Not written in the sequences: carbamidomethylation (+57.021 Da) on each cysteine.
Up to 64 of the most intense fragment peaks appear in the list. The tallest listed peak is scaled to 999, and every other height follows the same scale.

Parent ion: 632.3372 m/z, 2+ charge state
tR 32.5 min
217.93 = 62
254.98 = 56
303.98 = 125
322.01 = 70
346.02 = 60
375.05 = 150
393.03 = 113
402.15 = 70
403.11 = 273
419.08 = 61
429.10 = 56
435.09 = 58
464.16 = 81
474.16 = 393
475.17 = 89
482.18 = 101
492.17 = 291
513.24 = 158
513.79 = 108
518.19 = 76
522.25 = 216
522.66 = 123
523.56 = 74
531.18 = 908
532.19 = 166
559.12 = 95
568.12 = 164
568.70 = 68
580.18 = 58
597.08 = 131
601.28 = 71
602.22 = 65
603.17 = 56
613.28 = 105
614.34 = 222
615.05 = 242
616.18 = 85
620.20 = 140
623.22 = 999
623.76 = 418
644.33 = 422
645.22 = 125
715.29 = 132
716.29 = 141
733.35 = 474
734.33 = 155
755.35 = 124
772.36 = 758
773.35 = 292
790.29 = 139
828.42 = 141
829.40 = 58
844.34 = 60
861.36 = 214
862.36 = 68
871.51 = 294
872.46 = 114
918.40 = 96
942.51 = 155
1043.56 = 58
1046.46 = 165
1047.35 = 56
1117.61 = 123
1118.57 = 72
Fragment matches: 346.02 -> y3 +QAK, 403.11 -> y4 +G, 474.16 -> y5 +A, 531.18 -> y6 +G, 644.33 -> y7 +L, 772.36 -> y8 +Q, 871.51 -> y9 +V, 942.51 -> y10 +A, 1043.56 -> y11 +T, 522.25 -> y11²⁺, 322.01 -> b3 +GYT, 393.03 -> b4 +A, 492.17 -> b5 +V, 620.20 -> b6 +Q, 733.35 -> b7 +L, 790.29 -> b8 +G, 861.36 -> b9 +A, 918.40 -> b10 +G, 1046.46 -> b11 +Q, 1117.61 -> b12 +A, 755.35 -> y8-NH3, 303.98 -> b3-H2O, 375.05 -> b4-H2O, 715.29 -> b7-H2O, 716.29 -> b7-NH3, 844.34 -> b9-NH3, 464.16 -> a5, 513.24 -> y6-H2O or y11-H2O²⁺, 623.22 -> precursor-H2O²⁺, 475.17 -> y5 13C, 532.19 -> y6 13C, 645.22 -> y7 13C, 734.33 -> b7 13C, 862.36 -> b9 13C, 872.46 -> y9 13C, 1047.35 -> b11 13C, 1118.57 -> b12 13C
Peptide: GYTAVQLGAGQAK (99%)
Elemental formula: C55H90N16O18
Precursor error: -1.6 ppm
Bond coverage: 11 of 12
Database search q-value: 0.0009
Precursor neutral mass: 1262.660 Da
Peptide ends: one end was not made by the enzyme
Residues whose order the peaks leave open: G1-Y2

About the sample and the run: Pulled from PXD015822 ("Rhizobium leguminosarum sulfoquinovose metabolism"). Origin (species): Rhizobium cf. leguminosarum. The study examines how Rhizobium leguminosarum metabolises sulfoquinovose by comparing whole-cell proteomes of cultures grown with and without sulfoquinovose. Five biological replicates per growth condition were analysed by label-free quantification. The protease here was trypsin. How were the spectra acquired? On LTQ Orbitrap Elite, using CID. MS2 resolution: low (0.5 m/z tolerance).